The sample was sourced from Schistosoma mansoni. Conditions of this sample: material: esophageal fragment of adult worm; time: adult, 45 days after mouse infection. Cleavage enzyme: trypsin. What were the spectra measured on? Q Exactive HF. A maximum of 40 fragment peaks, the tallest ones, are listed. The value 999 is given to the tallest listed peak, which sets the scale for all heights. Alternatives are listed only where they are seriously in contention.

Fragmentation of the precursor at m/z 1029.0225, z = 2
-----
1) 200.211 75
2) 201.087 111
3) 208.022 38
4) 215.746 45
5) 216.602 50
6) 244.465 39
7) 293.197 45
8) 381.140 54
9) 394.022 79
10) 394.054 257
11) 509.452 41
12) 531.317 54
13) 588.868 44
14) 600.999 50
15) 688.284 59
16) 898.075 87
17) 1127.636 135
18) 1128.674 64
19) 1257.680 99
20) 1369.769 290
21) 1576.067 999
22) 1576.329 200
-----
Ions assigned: [(531.317, "y5"), (1127.636, "y11"), (1369.769, "y13 +IE"), (688.284, "b7")]
Candidates:
* ESEAEAAIEGLQNAILDGVK - about even, 60%